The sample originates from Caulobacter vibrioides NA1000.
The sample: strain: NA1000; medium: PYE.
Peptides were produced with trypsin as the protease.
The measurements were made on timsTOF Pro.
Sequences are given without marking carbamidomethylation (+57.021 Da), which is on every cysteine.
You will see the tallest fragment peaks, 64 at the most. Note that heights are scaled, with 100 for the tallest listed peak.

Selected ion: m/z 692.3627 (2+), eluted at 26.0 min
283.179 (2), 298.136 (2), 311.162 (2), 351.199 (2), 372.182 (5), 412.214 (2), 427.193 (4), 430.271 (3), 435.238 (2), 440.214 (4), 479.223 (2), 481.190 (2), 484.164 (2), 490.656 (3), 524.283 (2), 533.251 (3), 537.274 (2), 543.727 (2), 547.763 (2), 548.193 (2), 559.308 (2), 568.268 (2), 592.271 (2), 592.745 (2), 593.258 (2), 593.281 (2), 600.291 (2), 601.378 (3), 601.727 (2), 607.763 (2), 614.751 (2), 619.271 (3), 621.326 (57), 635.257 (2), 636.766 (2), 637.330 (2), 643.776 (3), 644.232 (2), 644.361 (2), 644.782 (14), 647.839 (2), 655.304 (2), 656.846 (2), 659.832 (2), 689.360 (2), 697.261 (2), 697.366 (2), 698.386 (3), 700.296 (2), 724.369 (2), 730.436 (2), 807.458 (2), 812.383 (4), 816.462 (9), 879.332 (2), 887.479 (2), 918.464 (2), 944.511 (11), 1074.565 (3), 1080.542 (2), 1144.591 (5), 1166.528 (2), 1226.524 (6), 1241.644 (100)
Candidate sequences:
1. AAPAEGASEAVLAAR [very high, 99%]
Modified residues: none; Molecular formula: C58H98N18O21; Precursor error: -3.3 ppm; Cleavages seen: 9 of 14; Taxon: Caulobacter vibrioides; Neutral mass: 1382.711 Da; Order not fixed by the main ion series: E9-V11, L12-R15
Peak annotations: {"298.136": "int(PAE)", "412.214": "a5+", "430.271": "y4+", "435.238": "y9-H2O++", "440.214": "b5+", "479.223": "b6-H2O+", "537.274": "y11++", "568.268": "b7+", "621.326": "y13++", "647.839": "y14-H2O++", "655.304": "b8+", "656.846": "y14++", "816.462": "y8+", "887.479": "y9+", "944.511": "y10+", "1144.591": "y12+", "1241.644": "y13+"}